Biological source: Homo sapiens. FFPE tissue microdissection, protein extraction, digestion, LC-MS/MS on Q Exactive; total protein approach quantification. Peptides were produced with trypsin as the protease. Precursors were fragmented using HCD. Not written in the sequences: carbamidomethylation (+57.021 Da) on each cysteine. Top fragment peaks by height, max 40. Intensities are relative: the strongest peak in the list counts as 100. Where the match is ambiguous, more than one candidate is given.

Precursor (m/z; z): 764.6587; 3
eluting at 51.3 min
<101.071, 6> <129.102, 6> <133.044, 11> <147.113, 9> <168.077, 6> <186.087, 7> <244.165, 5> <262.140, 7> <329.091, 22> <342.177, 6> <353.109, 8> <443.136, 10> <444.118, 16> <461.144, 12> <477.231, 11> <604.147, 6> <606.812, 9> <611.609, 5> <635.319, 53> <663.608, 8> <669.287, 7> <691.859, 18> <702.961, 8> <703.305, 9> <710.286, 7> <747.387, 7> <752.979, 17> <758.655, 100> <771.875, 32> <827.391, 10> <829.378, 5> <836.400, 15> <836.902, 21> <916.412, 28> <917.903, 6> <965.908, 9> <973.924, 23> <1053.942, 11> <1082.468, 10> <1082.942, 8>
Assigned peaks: 147.113: y1 +K; 262.140: y2 +D; 477.231: y4 +SQ; 829.378: y7 +SHQ; 606.812: y11++; 635.319: y12++ +G; 691.859: y13++ +L; 771.875: y14++ +C; 836.400: y15++ +E; 916.412: y16++ +C; 973.924: y17++ +D; 1053.942: y18++ +C; 702.961: y18+++; 186.087: b2 +QG; 461.144: b4 +CD; 129.102: y1-H2O; 827.391: y15-H2O++; 168.077: b2-H2O; 329.091: b3-NH3; 443.136: b4-H2O; 444.118: b4-NH3; 604.147: b5-NH3; 101.071: a1; 758.655: precursor-H2O+++; 133.044: imm(C(cam)); 836.902: y15++ isotope
ID: QGCDCECLGGGRISHQSQDK (0.99)
Modifications: only the fixed ones
Formula: C87H142N32O35S3
Calculated mass: 2290.9477 Da
Cleavages seen: 12 of 19
Protein: 14 kDa phosphohistidine phosphatase (PHPT1, Q9NRX4)
Organism: Homo sapiens
Neutral mass: 2290.954 Da